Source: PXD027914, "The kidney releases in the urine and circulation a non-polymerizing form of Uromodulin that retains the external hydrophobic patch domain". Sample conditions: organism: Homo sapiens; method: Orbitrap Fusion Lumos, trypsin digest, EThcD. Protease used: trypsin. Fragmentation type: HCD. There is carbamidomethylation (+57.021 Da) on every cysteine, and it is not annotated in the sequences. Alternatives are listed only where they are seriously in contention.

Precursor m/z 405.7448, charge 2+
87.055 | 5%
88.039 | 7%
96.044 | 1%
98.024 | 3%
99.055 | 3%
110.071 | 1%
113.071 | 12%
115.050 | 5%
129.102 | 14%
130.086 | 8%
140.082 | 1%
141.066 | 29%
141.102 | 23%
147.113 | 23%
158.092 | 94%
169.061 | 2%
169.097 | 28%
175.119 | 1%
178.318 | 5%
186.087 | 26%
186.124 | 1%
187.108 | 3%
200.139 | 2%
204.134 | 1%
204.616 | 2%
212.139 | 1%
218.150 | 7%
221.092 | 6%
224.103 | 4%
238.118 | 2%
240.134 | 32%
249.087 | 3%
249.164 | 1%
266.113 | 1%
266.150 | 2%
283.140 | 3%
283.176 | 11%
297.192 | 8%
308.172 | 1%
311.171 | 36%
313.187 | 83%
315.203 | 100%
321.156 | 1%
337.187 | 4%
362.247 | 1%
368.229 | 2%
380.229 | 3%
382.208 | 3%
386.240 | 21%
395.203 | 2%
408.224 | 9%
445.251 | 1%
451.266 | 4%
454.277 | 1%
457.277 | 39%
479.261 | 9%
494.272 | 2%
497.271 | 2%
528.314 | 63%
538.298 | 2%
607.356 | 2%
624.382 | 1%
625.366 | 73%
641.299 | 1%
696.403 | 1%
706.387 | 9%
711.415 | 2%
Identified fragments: imm H = 110.071, y1-H2O = 129.102, y1-NH3 = 130.086, y1 = 147.113, b2-H2O = 169.097, b2 = 187.108, y2-H2O = 200.139, y2 = 218.150, b3-H2O = 240.134, y4 = 454.277, b5 = 494.272, y6-NH3 = 607.356, y6 = 624.382, y7 = 711.415
Matches:
  VSAVHVAK, good
Modifications: none
Formula: C36H63N11O10
Calculated monoisotopic mass: 809.4759 Da
Error: -1.1 ppm
Matched intensity: 15%
Bonds covered: 6 of 7
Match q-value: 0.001
Measured neutral mass: 809.475 Da
Residues the ladder does not order: A3-V4
Probably mixed in: NAPAAAPAK (2+), giving b2 = 186.087, b3 = 283.140, y3 = 315.203, y4 = 386.240, y5 = 457.277, y6 = 528.314, y7 = 625.366, y8 = 696.403